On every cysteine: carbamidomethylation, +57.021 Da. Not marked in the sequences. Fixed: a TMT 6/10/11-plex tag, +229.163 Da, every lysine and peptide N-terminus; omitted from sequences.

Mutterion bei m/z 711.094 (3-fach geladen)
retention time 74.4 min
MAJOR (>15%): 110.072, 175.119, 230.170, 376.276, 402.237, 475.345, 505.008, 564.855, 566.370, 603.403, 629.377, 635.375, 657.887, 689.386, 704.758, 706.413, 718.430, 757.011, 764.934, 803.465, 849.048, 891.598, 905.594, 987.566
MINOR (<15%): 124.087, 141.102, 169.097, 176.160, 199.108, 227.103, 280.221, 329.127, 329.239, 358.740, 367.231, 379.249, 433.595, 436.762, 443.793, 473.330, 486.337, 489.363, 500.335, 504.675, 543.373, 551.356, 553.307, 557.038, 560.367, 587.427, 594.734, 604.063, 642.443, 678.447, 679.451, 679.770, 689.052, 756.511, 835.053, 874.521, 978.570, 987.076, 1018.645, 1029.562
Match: KELGLEEGVDNLK (prob. 0.99)
Mods: only the fixed ones | Share of listed intensity explained: 29% | Cleavages seen: 11 of 12 | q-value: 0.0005 | Taxon: Mus musculus | Measured neutral mass: 2130.260 Da | Order not shown by the fragments: L3-G4
Labelled peaks:
230.170 → whole tag
376.276 → y1
657.887 → b8(2+)
764.934 → b10(2+)
564.855 → b6(2+)
603.403 → y3
718.430 → y4
629.377 → b7(2+)
443.793 → b4(2+)
587.427 → b1
358.740 → b2(2+)
874.521 → y6
500.335 → b5(2+)
489.363 → y2

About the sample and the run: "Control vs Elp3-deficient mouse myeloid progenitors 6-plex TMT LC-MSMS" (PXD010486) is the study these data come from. Sample: Mus musculus. The study asks how loss of the tRNA-modifying Elongator subunit Elp3 changes the proteome of mouse bone marrow myeloid progenitors. Three pooled control (Elp3fl/fl) and three Elp3-deficient (Elp3fl/fl vav-iCre) samples were labelled with TMT 6-plex, combined and analysed together. The sample: material: bone marrow myeloid progenitor cells (Lineage- Sca1- Kit+); genotypes mixed: control (Elp3 floxed) and Elp3-deficient (Elp3 floxed vav-iCre), 3 each. Proteins were proteolysed with trypsin. Spectra were acquired on Q Exactive.